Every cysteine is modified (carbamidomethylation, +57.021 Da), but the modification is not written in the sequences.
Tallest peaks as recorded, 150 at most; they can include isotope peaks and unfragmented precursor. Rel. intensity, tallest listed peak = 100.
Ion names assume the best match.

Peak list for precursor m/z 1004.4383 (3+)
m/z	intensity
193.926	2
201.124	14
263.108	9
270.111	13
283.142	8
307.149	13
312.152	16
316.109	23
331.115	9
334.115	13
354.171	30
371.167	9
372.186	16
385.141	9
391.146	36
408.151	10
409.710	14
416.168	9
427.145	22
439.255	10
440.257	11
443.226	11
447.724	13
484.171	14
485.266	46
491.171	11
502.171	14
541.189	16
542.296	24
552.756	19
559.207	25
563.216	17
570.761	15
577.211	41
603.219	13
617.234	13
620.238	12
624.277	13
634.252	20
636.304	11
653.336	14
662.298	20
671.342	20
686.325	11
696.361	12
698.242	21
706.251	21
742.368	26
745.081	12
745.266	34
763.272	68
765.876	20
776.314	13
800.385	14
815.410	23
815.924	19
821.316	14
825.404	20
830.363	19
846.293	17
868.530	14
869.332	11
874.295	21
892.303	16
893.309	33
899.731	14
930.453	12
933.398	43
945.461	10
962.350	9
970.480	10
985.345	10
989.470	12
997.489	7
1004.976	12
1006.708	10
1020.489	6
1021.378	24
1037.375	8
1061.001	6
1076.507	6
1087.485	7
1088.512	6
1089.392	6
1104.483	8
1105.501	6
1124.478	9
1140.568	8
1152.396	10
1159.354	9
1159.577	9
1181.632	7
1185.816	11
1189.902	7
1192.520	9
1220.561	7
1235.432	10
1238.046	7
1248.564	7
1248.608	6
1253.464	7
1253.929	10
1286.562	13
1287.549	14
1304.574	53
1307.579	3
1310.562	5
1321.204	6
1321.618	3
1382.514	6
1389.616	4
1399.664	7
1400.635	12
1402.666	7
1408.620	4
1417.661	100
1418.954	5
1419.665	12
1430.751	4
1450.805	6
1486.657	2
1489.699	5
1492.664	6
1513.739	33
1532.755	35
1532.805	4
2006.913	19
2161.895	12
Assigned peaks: 391.146 [y4] | 577.211 [y6] | 706.251 [y7] | 763.272 [y8] | 892.303 [y9] | 1021.378 [y10] | 1152.396 [y11] | 1253.464 [y12] | 372.186 [b4] | 485.266 [b5] | 542.296 [b6] | 671.342 [b7] | 742.368 [b8] | 1104.483 [b11] | 1304.574 [b13] | 1417.661 [b14] | 502.171 [y5-H2O] | 559.207 [y6-H2O] | 745.266 [y8-H2O] | 874.295 [y9-H2O] | 1235.432 [y12-H2O] | 354.171 [b4-H2O] | 653.336 [b7-H2O] | 825.404 [b9-H2O] | 1087.485 [b11-NH3] | 1286.562 [b13-H2O] | 1287.549 [b13-NH3] | 1399.664 [b14-H2O] | 1400.635 [b14-NH3] | 1513.739 [b15-NH3] | 1076.507 [a11] | 201.124 [internal-SL]
Peptide call: AVNSLGEATCTAELIVETMEEGEGEEGGE (very high, 99%)
Modified residues: only the fixed ones | Calculated mass: 3010.2907 Da | Intensity explained: 41% | Cleavages seen: 16 of 28 | Taxon: Mus musculus | Neutral mass: 3010.293 Da

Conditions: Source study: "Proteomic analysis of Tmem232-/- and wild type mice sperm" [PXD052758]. Sampled organism(s): Mus musculus. Sample details: material: sperm from caudal epididymis; time: 8 weeks old; multiplexed genotypes: Tmem232 knockout and wild type. Protein cleavage by trypsin. The instrument used was timsTOF Pro. The peak lists were processed by MaxQuant, which moves fragments of known charge to their 1+ m/z.